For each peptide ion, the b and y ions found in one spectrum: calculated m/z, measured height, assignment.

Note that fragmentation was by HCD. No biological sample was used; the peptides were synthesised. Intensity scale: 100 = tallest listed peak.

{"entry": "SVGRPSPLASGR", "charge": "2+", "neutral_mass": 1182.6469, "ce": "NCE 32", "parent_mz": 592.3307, "ms2": [[175.119,21,"y(1)"],[187.108,23,"b(2)"],[244.129,5,"b(3)"],[300.677,5,"y(6)++"],[319.172,4,"y(3)"],[392.719,10,"y(8)++"],[400.230,41,"b(4)"],[499.281,5,"y(10)++"],[584.315,15,"b(6)"],[600.346,12,"y(6)"],[687.378,6,"y(7)"],[784.431,100,"y(8)"],[794.452,9,"b(8)"],[865.489,16,"b(9)"],[952.521,11,"b(10)"],[1009.543,13,"b(11)"]]}

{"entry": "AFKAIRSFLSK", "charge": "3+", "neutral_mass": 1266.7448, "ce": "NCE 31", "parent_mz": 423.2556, "ms2": [[147.113,27,"y(1)"],[219.113,9,"b(2)"],[234.145,25,"y(2)"],[344.219,1,"b(6)++"],[347.229,3,"y(3)"],[369.219,1,"y(6)++"],[418.245,3,"b(4)"],[425.761,9,"y(7)++"],[461.279,70,"y(8)++"],[494.297,1,"y(4)"],[517.811,4,"b(9)++"],[525.327,100,"y(9)++"],[531.329,3,"b(5)"],[561.327,2,"b(10)++"],[581.329,3,"y(5)"],[598.861,25,"y(10)++"],[687.430,1,"b(6)"],[737.430,2,"y(6)"],[850.515,5,"y(7)"],[921.552,15,"y(8)"]]}

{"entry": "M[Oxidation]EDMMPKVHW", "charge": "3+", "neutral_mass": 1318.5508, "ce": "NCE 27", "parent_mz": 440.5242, "ms2": [[205.097,50,"y(1)"],[277.085,8,"b(2)"],[285.163,3,"y(4)++"],[333.690,61,"y(5)++"],[342.156,26,"y(2)"],[392.112,21,"b(3)"],[399.210,22,"y(6)++"],[441.224,28,"y(3)"],[464.730,25,"y(7)++"],[489.708,19,"b(8)++"],[522.244,54,"y(8)++"],[523.153,12,"b(4)"],[558.238,3,"b(9)++"],[569.319,13,"y(4)"],[586.765,23,"y(9)++"],[666.372,100,"y(5)"],[797.413,11,"y(6)"],[928.453,2,"y(7)"],[978.409,10,"b(8)"]]}

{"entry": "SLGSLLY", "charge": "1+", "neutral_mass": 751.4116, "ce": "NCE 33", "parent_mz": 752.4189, "ms2": [[182.081,18,"y(1)"],[201.123,52,"b(2)"],[258.145,100,"b(3)"],[458.261,13,"b(5)"],[552.303,9,"y(5)"],[571.345,6,"b(6)"]]}

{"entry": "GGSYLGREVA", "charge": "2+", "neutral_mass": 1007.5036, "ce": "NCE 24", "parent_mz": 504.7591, "ms2": [[115.050,1,"b(2)"],[189.123,6,"y(2)"],[202.082,9,"b(3)"],[322.690,2,"y(6)++"],[346.180,3,"b(7)++"],[365.146,13,"b(4)"],[404.222,11,"y(7)++"],[410.701,12,"b(8)++"],[447.738,7,"y(8)++"],[460.235,31,"b(9)++"],[474.267,3,"y(4)"],[476.248,1,"y(9)++"],[478.230,17,"b(5)"],[531.289,100,"y(5)"],[644.373,65,"y(6)"],[691.352,5,"b(7)"],[807.436,12,"y(7)"],[820.395,26,"b(8)"],[894.468,3,"y(8)"],[919.463,9,"b(9)"]]}

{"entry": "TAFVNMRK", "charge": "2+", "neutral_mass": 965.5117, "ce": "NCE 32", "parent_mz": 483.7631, "ms2": [[147.113,5,"y(1)"],[173.092,51,"b(2)"],[274.652,3,"y(4)++"],[303.214,3,"y(2)"],[320.160,17,"b(3)"],[324.187,10,"y(5)++"],[397.721,50,"y(6)++"],[419.229,2,"b(4)"],[433.239,16,"y(7)++"],[434.254,9,"y(3)"],[548.297,78,"y(4)"],[647.366,74,"y(5)"],[794.434,100,"y(6)"],[865.471,12,"y(7)"]]}

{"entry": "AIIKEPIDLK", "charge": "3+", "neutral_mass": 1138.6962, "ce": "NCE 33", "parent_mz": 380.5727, "ms2": [[147.113,76,"y(1)"],[185.128,26,"b(2)"],[260.197,77,"y(2)"],[293.184,6,"y(5)++"],[298.213,3,"b(3)"],[375.224,70,"y(3)"],[421.753,15,"y(7)++"],[426.307,3,"b(4)"],[478.295,2,"y(8)++"],[488.308,14,"y(4)"],[555.350,20,"b(5)"],[585.361,100,"y(5)"],[652.403,10,"b(6)"],[714.403,34,"y(6)"],[842.498,26,"y(7)"],[955.582,2,"y(8)"]]}

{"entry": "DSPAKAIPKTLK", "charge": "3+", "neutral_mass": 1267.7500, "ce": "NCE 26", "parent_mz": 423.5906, "ms2": [[147.113,8,"y(1)"],[203.066,21,"b(2)"],[260.197,2,"y(2)"],[293.700,18,"y(5)++"],[350.242,3,"y(6)++"],[361.245,5,"y(3)"],[449.808,9,"y(8)++"],[485.326,10,"y(9)++"],[489.340,3,"y(4)"],[499.251,2,"b(5)"],[533.853,100,"y(10)++"],[561.830,2,"b(11)++"],[570.288,12,"b(6)"],[577.369,2,"y(11)++"],[586.392,31,"y(5)"],[683.372,5,"b(7)"],[699.476,3,"y(6)"],[770.513,5,"y(7)"],[898.608,2,"y(8)"]]}

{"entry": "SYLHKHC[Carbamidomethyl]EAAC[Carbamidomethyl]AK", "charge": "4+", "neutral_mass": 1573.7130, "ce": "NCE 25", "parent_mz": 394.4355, "ms2": [[147.113,14,"y(1)"],[189.594,2,"y(3)++"],[218.150,15,"y(2)"],[225.112,3,"y(4)++"],[251.103,15,"b(2)"],[352.496,5,"b(8)+++"],[364.187,2,"b(3)"],[376.175,11,"b(9)+++"],[378.181,39,"y(3)"],[399.854,2,"b(10)+++"],[404.518,42,"y(10)+++"],[442.213,100,"y(11)+++"],[449.218,38,"y(4)"],[473.697,8,"y(8)++"],[496.568,76,"y(12)+++"],[501.246,2,"b(4)"],[520.255,23,"y(5)"],[537.745,24,"y(9)++"],[563.759,26,"b(9)++"],[599.277,12,"b(10)++"],[606.274,38,"y(10)++"],[649.297,5,"y(6)"],[662.816,4,"y(11)++"],[809.328,4,"y(7)"],[946.387,5,"y(8)"],[1074.482,1,"y(9)"]]}

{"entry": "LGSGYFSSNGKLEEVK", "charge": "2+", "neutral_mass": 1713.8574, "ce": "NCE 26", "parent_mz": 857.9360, "ms2": [[147.113,33,"y(1)"],[246.181,44,"y(2)"],[375.224,22,"y(3)"],[478.230,33,"b(5)"],[504.266,22,"y(4)"],[617.350,22,"y(5)"],[619.325,22,"y(11)++"],[625.298,22,"b(6)"],[700.856,22,"y(12)++"],[729.367,44,"y(13)++"],[735.349,22,"b(14)++"],[772.883,78,"y(14)++"],[784.883,22,"b(15)++"],[801.394,44,"y(15)++"],[802.467,11,"y(7)"],[916.510,22,"y(8)"],[1003.542,33,"y(9)"],[1090.574,100,"y(10)"],[1237.642,78,"y(11)"],[1340.648,22,"b(13)"],[1469.691,22,"b(14)"]]}

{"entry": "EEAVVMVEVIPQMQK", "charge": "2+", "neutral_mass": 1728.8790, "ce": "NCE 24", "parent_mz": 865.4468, "ms2": [[147.113,3,"y(1)"],[259.092,6,"b(2)"],[275.171,4,"y(2)"],[330.130,20,"b(3)"],[406.212,6,"y(3)"],[429.198,33,"b(4)"],[528.266,22,"b(5)"],[631.323,100,"y(5)"],[659.307,25,"b(6)"],[700.886,1,"y(12)++"],[744.407,30,"y(6)"],[758.375,17,"b(7)"],[843.476,25,"y(7)"],[887.418,16,"b(8)"],[972.518,56,"y(8)"],[986.486,21,"b(9)"],[1071.587,38,"y(9)"],[1099.570,12,"b(10)"],[1202.627,54,"y(10)"],[1301.696,36,"y(11)"],[1400.764,4,"y(12)"]]}

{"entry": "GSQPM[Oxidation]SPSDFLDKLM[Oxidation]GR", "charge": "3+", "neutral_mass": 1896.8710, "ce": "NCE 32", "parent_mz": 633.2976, "ms2": [[145.061,6,"b(2)"],[175.119,4,"y(1)"],[232.140,5,"y(2)"],[273.119,3,"b(3)"],[310.681,7,"y(5)++"],[368.195,4,"y(6)++"],[379.176,7,"y(3)"],[424.737,3,"y(7)++"],[492.260,12,"y(4)"],[498.271,15,"y(8)++"],[555.784,3,"y(9)++"],[599.300,6,"y(10)++"],[620.355,18,"y(5)"],[647.827,52,"y(11)++"],[691.343,51,"y(12)++"],[735.382,19,"y(6)"],[764.860,20,"y(13)++"],[813.387,100,"y(14)++"],[848.466,10,"y(7)"],[995.534,11,"y(8)"],[1110.561,3,"y(9)"],[1197.593,3,"y(10)"],[1294.646,13,"y(11)"],[1381.678,10,"y(12)"]]}